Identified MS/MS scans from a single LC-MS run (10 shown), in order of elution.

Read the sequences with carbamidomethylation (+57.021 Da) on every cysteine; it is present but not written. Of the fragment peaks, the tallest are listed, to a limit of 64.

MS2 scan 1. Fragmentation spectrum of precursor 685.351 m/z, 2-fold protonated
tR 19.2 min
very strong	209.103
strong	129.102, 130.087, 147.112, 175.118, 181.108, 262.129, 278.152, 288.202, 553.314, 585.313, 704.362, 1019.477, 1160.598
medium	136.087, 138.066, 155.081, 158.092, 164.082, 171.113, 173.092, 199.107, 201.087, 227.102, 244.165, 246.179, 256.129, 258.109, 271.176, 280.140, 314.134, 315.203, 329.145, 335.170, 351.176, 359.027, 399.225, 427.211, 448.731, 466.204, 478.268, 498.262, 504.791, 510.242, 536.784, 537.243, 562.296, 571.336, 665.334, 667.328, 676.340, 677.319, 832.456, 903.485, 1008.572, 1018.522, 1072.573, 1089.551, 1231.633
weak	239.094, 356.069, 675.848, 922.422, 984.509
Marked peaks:
| m/z | ion |
|---|---|
| 147.112 | y1 +K |
| 278.152 | y2 +M |
| 478.268 | y4 +SL |
| 704.362 | y6 +PE |
| 832.456 | y7 +K |
| 1018.522 | y9 +DA |
| 1089.551 | y10 +A |
| 1160.598 | y11 +A |
| 1231.633 | y12 +A |
| 209.103 | b2 +HA |
| 280.140 | b3 +A |
| 351.176 | b4 +A |
| 466.204 | b5 +D |
| 537.243 | b6 +A |
| 665.334 | b7 +K |
| 129.102 | y1-H2O |
| 130.087 | y1-NH3 |
| 262.129 | b3-H2O |
| 181.108 | a2 |
| 675.848 | precursor-H2O^2 |
| 676.340 | precursor-NH3^2 |
| 199.107 | int. PE-CO |
| 227.102 | int. PE |
| 258.109 | int. AAD |
| 314.134 | int. PES |
| 329.145 | int. AAAD |
Putative peptide: HAAADAKPESLMK isolated at M+1 - almost certain, 99%

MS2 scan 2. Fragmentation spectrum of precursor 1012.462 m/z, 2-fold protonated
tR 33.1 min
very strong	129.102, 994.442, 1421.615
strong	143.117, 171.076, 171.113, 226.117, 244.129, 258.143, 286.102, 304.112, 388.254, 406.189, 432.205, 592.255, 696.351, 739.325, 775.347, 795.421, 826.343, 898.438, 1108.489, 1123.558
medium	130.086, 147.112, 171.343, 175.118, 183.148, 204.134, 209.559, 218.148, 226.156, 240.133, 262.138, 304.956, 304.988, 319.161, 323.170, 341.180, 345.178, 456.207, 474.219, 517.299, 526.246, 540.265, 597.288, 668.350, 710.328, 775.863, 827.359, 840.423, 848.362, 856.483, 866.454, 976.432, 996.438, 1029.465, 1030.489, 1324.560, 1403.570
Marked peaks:
| m/z | ion |
|---|---|
| 147.112 | y1 +K |
| 262.138 | y2 +D |
| 319.161 | y3 +G |
| 406.189 | y4 +S |
| 592.255 | y6 +GE |
| 739.325 | y7 +F |
| 826.343 | y8 +S |
| 994.442 | y10 +PA |
| 1108.489 | y11 +N |
| 1324.560 | y13 +SE |
| 1421.615 | y14 +P |
| 775.347 | y15^2 +K |
| 171.113 | b2 +GI |
| 258.143 | b3 +S |
| 474.219 | b5 +TD |
| 1029.465 | b10 |
| 129.102 | y1-H2O |
| 130.086 | y1-NH3 |
| 244.129 | y2-H2O |
| 976.432 | y10-H2O |
| 240.133 | b3-H2O |
| 341.180 | b4-H2O |
| 456.207 | b5-H2O |
| 143.117 | a2 |
| 226.156 | int. KP |
| 286.102 | int. STD-H2O |
| 304.112 | int. STD |
| 345.178 | int. TDK |
| 432.205 | int. STDK |
Putative peptide: GISTDKPSENPASFGESGDK isolated at M+1 - almost certain, 99%

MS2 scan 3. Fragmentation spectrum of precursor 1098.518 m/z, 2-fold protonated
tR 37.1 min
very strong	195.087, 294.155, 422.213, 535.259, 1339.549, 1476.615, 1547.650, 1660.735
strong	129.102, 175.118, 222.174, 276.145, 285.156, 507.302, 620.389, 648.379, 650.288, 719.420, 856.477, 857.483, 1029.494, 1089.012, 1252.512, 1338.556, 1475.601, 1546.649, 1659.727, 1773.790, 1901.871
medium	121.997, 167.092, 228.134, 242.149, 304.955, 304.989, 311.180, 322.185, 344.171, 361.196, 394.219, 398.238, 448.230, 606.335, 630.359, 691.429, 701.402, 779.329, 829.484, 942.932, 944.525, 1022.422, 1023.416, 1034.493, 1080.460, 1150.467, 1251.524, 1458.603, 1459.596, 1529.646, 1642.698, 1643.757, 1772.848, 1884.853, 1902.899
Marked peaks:
| m/z | ion |
|---|---|
| 175.118 | y1 +R |
| 361.196 | y2 +W |
| 448.230 | y3 +S |
| 535.259 | y4 +S |
| 650.288 | y5 +D |
| 779.329 | y6 +E |
| 1022.422 | y8 +NE |
| 1150.467 | y9 +Q |
| 1251.524 | y10 +T |
| 1338.556 | y11 +S |
| 1475.601 | y12 +H |
| 1546.649 | y13 +A |
| 1659.727 | y14 +L |
| 195.087 | b2 +HG |
| 294.155 | b3 +V |
| 422.213 | b4 +Q |
| 648.379 | b6 +IL |
| 719.420 | b7 +A |
| 856.477 | b8 +H |
| 344.171 | y2-NH3 |
| 1458.603 | y12-NH3 |
| 1529.646 | y13-NH3 |
| 1642.698 | y14-NH3 |
| 276.145 | b3-H2O |
| 701.402 | b7-H2O |
| 167.092 | a2 |
| 394.219 | a4 |
| 620.389 | a6 |
| 1089.012 | precursor-NH3^2 |
| 228.134 | int. VQ |
| 242.149 | int. QI |
| 285.156 | int. GVQ |
| 322.185 | int. LAH |
| 398.238 | int. GVQI |
| 857.483 | b8+i |
| 1339.549 | y11+i |
| 1459.596 | y12-NH3+i |
| 1476.615 | y12+i |
| 1547.650 | y13+i |
| 1660.735 | y14+i |
Putative peptide: HGVQILAHSTQNEEDSSWR isolated at M+2 - almost certain, 99%

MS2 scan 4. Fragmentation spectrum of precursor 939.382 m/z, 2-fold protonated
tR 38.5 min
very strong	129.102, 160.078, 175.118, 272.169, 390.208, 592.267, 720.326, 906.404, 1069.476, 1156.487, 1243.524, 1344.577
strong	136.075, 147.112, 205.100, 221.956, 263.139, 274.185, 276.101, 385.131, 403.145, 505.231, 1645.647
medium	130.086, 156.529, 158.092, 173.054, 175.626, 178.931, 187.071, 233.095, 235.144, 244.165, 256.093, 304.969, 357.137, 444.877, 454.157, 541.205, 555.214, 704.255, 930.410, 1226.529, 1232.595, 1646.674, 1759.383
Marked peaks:
| m/z | ion |
|---|---|
| 175.118 | y1 +R |
| 390.208 | y4 +GSA |
| 505.231 | y5 +D |
| 592.267 | y6 +S |
| 720.326 | y7 +Q |
| 906.404 | y8 +W |
| 1069.476 | y9 +Y |
| 1156.487 | y10 +S |
| 1243.524 | y11 +S |
| 1344.577 | y12 +T |
| 1645.647 | y15 +N[+0.9840]GE |
| 233.095 | b2 +MT |
| 158.092 | y1-NH3 |
| 704.255 | b7-H2O |
| 205.100 | a2 |
| 173.054 | int. N[+0.9840]G |
| 187.071 | int. GE |
| 403.145 | int. TN[+0.9840]GE |
| 136.075 | imm. Y |
Putative peptide: MTN[+0.9840]GETSSYWQSDGSAR - highly likely, 90%

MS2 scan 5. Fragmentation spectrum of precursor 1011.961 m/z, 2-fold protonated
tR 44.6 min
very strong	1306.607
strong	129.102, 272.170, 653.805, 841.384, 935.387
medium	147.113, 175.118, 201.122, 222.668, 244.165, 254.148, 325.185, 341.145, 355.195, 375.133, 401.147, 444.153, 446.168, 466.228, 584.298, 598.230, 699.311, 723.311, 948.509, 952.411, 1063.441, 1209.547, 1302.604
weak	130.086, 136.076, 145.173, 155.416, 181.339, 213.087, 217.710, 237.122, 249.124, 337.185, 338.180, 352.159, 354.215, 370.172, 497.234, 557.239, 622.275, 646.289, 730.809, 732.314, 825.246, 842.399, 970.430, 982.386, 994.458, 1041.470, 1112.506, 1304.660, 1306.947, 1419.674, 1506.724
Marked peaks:
| m/z | ion |
|---|---|
| 147.113 | y1 +K |
| 244.165 | y2 +P |
| 584.298 | y5 +PDQ |
| 841.384 | y7 +PC |
| 970.430 | y8 +E |
| 1041.470 | y9 +A |
| 1112.506 | y10 +A |
| 1209.547 | y11 +P |
| 1306.607 | y12 +P |
| 653.805 | y12^2 |
| 1419.674 | y13 +L |
| 1506.724 | y14 +S |
| 446.168 | b5 |
| 129.102 | y1-H2O |
| 130.086 | y1-NH3 |
| 354.215 | y3-H2O |
| 355.195 | y3-NH3 |
| 952.411 | y8-H2O |
| 699.311 | b8-H2O |
| 201.122 | int. SL |
| 213.087 | int. PD |
| 337.185 | int. PPAA |
| 341.145 | int. PDQ |
| 375.133 | int. AN[+0.9840]GM |
| 466.228 | int. PPAAE |
| 598.230 | int. PCPDQ |
Putative peptide: AAN[+0.9840]GMASLPPAAEPCPDQPK - highly likely, 90%

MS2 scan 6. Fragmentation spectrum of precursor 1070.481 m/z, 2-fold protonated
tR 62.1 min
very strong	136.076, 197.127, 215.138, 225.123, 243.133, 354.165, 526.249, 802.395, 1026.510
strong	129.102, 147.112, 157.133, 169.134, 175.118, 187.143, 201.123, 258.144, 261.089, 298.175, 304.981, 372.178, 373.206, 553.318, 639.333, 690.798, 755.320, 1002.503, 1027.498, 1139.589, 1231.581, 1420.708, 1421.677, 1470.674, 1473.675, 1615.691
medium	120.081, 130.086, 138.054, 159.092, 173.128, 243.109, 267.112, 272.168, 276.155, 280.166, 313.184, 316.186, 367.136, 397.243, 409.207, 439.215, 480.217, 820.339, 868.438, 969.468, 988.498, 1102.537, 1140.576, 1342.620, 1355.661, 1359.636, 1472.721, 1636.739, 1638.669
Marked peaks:
| m/z | ion |
|---|---|
| 147.112 | y1 +K |
| 276.155 | y2 +E |
| 439.215 | y3 +Y |
| 526.249 | y4 +S |
| 639.333 | y5 +L |
| 802.395 | y6 +Y |
| 988.498 | y8 +SV |
| 1102.537 | y9 +N |
| 1231.581 | y10 +E |
| 1359.636 | y11 +Q |
| 1473.675 | y12 +N |
| 1636.739 | y13 +Y |
| 243.133 | b2 +EI |
| 372.178 | b3 +E |
| 129.102 | y1-H2O |
| 130.086 | y1-NH3 |
| 258.144 | y2-H2O |
| 1342.620 | y11-NH3 |
| 225.123 | b2-H2O |
| 354.165 | b3-H2O |
| 215.138 | a2 |
| 173.128 | int. LS-CO |
| 201.123 | int. LS |
| 243.109 | int. NQ |
| 261.089 | int. EM |
| 136.076 | imm. Y |
Putative peptide: EIEMYNQENSVYLSYEK isolated at M+1 - almost certain, 99%

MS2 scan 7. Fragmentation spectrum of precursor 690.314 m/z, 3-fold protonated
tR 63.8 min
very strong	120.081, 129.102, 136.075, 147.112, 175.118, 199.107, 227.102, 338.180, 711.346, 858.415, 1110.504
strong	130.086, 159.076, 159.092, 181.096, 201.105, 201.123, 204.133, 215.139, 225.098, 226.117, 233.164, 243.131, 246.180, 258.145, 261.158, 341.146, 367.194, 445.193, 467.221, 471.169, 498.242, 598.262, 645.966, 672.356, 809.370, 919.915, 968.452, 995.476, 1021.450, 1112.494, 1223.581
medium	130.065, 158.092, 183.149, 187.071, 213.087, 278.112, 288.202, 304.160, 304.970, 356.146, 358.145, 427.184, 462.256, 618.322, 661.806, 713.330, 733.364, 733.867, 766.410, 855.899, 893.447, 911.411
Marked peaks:
| m/z | ion |
|---|---|
| 175.118 | y1 +R |
| 338.180 | y2 +Y |
| 467.221 | y3 +E |
| 598.262 | y4 +M |
| 711.346 | y5 +I |
| 858.415 | y6 +F |
| 995.476 | y7 +H |
| 498.242 | y7^2 |
| 1110.504 | y8 +D |
| 1223.581 | y9 +I |
| 733.364 | y11^2 +NK |
| 919.915 | y14^2 +EED |
| 968.452 | y15^2 +P |
| 645.966 | y15^3 |
| 358.145 | b3 +MPE |
| 158.092 | y1-NH3 |
| 911.411 | y14-NH3^2 |
| 201.105 | a2 |
| 199.107 | int. PE-CO |
| 227.102 | int. PE |
| 233.164 | int. FI-CO |
| 261.158 | int. FI |
| 356.146 | int. PEE |
| 471.169 | int. PEED |
| 120.081 | imm. F |
| 136.075 | imm. Y |
| 733.867 | y11^2+i |
Putative peptide: MPEEDNKIDHFIMEYR isolated at M+2 - almost certain, 99%

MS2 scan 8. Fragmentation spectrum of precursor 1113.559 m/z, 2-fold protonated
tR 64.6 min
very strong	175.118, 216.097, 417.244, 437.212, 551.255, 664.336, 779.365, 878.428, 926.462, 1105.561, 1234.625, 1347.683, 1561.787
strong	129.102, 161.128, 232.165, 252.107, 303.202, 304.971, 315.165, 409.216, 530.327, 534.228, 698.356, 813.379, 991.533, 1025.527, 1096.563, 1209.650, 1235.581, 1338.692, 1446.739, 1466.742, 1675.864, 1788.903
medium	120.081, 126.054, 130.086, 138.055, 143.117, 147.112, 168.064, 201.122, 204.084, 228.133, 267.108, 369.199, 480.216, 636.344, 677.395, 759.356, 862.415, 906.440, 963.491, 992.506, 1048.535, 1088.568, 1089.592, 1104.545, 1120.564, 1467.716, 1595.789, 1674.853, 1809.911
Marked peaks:
| m/z | ion |
|---|---|
| 175.118 | y1 +R |
| 369.199 | y3 +GH |
| 698.356 | y6 +SEL |
| 813.379 | y7 +D |
| 926.462 | y8 +L |
| 1025.527 | y9 +V |
| 1096.563 | y10 +A |
| 1209.650 | y11 +L |
| 1338.692 | y12 +E |
| 1466.742 | y13 +Q |
| 1809.911 | y16 +SQQ |
| 216.097 | b2 +SQ |
| 315.165 | b3 +V |
| 759.356 | b7 |
| 1104.545 | precursor-NH3^2 |
| 437.212 | int. ELGH |
Putative peptide: SQVTSQQQELAVLDSELGHR isolated at M+1 - almost certain, 99%

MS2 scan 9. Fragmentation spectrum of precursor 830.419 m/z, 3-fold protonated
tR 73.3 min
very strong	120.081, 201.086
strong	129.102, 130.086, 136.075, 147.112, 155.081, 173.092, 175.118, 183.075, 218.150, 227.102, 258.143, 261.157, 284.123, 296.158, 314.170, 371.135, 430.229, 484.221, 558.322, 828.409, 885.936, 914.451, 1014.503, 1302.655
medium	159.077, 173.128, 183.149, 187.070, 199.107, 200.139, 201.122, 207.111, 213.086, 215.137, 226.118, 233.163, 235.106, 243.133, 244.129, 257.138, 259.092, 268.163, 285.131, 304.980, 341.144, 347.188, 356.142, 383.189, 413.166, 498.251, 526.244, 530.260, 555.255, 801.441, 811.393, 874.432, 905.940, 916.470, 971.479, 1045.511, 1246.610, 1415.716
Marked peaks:
| m/z | ion |
|---|---|
| 147.112 | y1 +K |
| 218.150 | y2 +A |
| 430.229 | y4 +PD |
| 558.322 | y5 +K |
| 801.441 | y7 +KD |
| 916.470 | y8 +D |
| 1045.511 | y9 +E |
| 1302.655 | y12 +GSL |
| 1415.716 | y13 +L |
| 885.936 | y16^2 +PEE |
| 914.451 | y17^2 +G |
| 1014.503 | y19^2 +SL |
| 201.086 | b2 +EA |
| 314.170 | b3 +L |
| 129.102 | y1-H2O |
| 130.086 | y1-NH3 |
| 200.139 | y2-H2O |
| 201.122 | y2-NH3 |
| 828.409 | y15-H2O^2 |
| 905.940 | y17-NH3^2 |
| 183.075 | b2-H2O |
| 296.158 | b3-H2O |
| 530.260 | b5-H2O |
| 173.092 | a2 |
| 155.081 | int. GP |
| 159.077 | int. DA-CO |
| 187.070 | int. DA |
| 199.107 | int. PE-CO |
| 207.111 | int. FS-CO |
| 213.086 | int. PD |
| 215.137 | int. EL-CO |
| 227.102 | int. PE |
| 233.163 | int. LF-CO |
| 235.106 | int. FS |
| 243.133 | int. EL |
| 244.129 | int. DK |
| 258.143 | int. SLG |
| 259.092 | int. EE |
| 261.157 | int. LF |
| 268.163 | int. LGP |
| 284.123 | int. GPE |
| 356.142 | int. PEE |
| 413.166 | int. GPEE |
| 120.081 | imm. F |
Putative peptide: EALFSLGPEELGSLEDKDKPDAK isolated at M+1 - almost certain, 99%

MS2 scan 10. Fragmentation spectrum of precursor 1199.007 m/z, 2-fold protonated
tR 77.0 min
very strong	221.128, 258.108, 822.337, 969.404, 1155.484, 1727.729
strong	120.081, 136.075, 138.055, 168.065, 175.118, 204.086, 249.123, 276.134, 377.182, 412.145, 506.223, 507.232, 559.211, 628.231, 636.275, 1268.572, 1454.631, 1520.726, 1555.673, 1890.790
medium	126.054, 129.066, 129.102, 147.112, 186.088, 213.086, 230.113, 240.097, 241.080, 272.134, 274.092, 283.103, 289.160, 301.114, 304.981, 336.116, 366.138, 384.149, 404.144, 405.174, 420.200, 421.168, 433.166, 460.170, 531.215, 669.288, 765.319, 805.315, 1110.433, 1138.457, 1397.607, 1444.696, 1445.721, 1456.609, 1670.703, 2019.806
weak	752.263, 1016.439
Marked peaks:
| m/z | ion |
|---|---|
| 175.118 | y1 +R |
| 289.160 | y2 +N |
| 420.200 | y3 +M |
| 507.232 | y4 +S |
| 636.275 | y5 +E |
| 765.319 | y6 +E |
| 822.337 | y7 +G |
| 969.404 | y8 +F |
| 1155.484 | y9 +W |
| 1268.572 | y10 +I |
| 1397.607 | y11 +E |
| 1454.631 | y12 +G |
| 1555.673 | y13 +T |
| 1670.703 | y14 +D |
| 1727.729 | y15 +G |
| 1890.790 | y16 +Y |
| 249.123 | b2 +TF |
| 377.182 | b3 +Q |
| 506.223 | b4 +E |
| 669.288 | b5 +Y |
| 272.134 | y2-NH3 |
| 805.315 | y7-NH3 |
| 1138.457 | y9-NH3 |
| 1110.433 | b10-H2O |
| 221.128 | a2 |
| 230.113 | int. QE-CO |
| 240.097 | int. QE-H2O |
| 258.108 | int. QE |
| 276.134 | int. FQ |
| 336.116 | int. YGD |
| 405.174 | int. FQE |
| 421.168 | int. QEY |
| 120.081 | imm. F |
| 136.075 | imm. Y |
Putative peptide: TFQEYGDTGEIWFGEESMNR isolated at M+1 - almost certain, 99%

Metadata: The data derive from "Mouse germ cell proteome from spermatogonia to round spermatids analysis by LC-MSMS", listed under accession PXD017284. organism=Mus musculus. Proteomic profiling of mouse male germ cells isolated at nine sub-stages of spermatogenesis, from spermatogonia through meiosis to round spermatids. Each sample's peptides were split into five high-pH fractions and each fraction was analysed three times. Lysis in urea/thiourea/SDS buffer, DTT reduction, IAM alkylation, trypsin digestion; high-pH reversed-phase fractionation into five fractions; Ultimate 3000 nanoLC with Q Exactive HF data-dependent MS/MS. The sample: material: male germ cells; fraction: fraction 1. Protein cleavage by trypsin. Spectra from Q Exactive HF, fragmentation method HCD.